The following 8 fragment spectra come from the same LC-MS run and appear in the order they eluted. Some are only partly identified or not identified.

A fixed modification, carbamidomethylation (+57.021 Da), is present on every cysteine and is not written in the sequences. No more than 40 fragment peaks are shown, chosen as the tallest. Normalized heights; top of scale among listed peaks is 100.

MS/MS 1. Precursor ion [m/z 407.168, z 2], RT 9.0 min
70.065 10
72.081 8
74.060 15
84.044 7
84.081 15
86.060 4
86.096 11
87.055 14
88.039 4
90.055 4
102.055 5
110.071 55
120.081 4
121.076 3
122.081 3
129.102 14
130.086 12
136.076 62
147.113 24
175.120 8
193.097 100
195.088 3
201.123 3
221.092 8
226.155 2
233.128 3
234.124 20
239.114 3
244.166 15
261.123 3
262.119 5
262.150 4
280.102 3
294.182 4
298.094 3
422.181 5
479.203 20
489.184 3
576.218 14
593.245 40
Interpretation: GYNGCSR
Estimated confidence: fairly high
Annotated peaks: 175.120 -> y1, 262.150 -> y2, 422.181 -> y3, 479.203 -> y4, 593.245 -> y5, 221.092 -> b2, 576.218 -> y5-NH3, 193.097 -> a2, 87.055 -> imm. N, 136.076 -> imm. Y

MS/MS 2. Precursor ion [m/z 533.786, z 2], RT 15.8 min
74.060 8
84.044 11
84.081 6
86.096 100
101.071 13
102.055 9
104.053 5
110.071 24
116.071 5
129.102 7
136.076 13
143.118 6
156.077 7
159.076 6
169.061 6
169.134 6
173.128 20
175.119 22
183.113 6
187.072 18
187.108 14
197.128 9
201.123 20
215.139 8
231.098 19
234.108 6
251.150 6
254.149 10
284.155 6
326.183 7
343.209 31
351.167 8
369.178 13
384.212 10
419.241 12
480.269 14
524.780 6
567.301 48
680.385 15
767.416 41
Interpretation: EGISISHPAR
Estimated confidence: high
Annotated peaks: 175.119 -> y1, 343.209 -> y3, 480.269 -> y4, 567.301 -> y5, 284.155 -> y5(2+), 680.385 -> y6, 767.416 -> y7, 384.212 -> y7(2+), 187.072 -> b2, 326.183 -> y3-NH3, 169.061 -> b2-H2O, 369.178 -> b4-H2O, 102.055 -> a1, 159.076 -> a2, 524.780 -> p-H2O(2+), 173.128 -> internal-IS-CO, 183.113 -> internal-IS-H2O, 201.123 -> internal-IS, 84.044 -> imm. E-H2O, 86.096 -> imm. L/I, 110.071 -> imm. H

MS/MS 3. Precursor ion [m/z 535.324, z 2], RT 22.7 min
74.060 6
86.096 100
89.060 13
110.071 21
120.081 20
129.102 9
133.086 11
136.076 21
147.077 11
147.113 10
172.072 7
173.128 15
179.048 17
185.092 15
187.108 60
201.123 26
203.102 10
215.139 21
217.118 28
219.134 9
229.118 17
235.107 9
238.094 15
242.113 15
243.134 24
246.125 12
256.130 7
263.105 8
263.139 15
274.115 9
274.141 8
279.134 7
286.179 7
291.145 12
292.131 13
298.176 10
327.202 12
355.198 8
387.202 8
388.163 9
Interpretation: no reliable match

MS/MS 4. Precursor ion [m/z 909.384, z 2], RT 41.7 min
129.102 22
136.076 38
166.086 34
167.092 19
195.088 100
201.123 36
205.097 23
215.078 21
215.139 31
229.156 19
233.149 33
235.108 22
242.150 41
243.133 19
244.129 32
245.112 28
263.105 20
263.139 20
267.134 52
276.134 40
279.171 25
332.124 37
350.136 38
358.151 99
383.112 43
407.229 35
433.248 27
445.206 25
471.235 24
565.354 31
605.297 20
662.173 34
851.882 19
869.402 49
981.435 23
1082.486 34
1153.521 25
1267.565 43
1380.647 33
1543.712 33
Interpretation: not identified

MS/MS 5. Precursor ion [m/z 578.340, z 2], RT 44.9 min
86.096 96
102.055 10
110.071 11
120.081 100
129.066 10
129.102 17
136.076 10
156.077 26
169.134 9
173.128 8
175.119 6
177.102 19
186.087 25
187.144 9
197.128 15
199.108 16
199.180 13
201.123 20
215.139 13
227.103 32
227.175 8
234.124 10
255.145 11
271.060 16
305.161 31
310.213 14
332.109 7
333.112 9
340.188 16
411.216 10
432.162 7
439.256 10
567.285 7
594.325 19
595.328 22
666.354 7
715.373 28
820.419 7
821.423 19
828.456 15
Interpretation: ITIIGGSIPER
Estimated confidence: fairly high
Annotated peaks: 175.119 -> y1, 715.373 -> y7, 828.456 -> y8, 215.139 -> b2, 197.128 -> b2-H2O, 310.213 -> b3-H2O, 187.144 -> a2, 340.188 -> internal-IPE, 86.096 -> imm. L/I, 102.055 -> imm. E

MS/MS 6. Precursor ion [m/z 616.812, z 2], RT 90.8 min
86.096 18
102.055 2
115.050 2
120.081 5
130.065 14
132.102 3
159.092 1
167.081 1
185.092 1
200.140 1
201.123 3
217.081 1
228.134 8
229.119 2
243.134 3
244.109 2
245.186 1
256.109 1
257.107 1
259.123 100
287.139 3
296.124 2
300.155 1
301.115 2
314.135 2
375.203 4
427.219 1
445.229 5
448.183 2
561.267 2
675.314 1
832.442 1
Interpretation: no reliable match

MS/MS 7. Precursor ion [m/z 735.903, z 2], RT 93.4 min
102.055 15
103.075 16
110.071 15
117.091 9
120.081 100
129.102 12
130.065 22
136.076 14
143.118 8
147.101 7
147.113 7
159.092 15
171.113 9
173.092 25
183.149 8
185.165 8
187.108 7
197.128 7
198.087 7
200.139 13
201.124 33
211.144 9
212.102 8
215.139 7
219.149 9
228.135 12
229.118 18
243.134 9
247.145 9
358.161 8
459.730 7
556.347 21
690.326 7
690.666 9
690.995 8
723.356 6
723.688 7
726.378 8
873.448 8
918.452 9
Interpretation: no confident match

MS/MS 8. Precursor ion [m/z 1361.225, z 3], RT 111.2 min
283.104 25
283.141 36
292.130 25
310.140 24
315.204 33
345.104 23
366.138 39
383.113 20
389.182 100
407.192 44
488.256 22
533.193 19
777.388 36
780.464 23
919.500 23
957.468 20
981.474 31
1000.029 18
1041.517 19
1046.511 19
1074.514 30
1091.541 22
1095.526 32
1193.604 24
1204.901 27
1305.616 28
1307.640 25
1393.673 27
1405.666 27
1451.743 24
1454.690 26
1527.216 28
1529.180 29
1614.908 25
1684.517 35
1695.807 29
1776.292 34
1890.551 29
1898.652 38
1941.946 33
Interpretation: no confident match

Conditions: Sample conditions: organism: Arabidopsis thaliana; strain: Columbia; material: leaf apoplastic fluid; genotype: wild type; extract: Lys-C/trypsin digest. The digest was prepared with trypsin. Instrument: Q Exactive, HCD.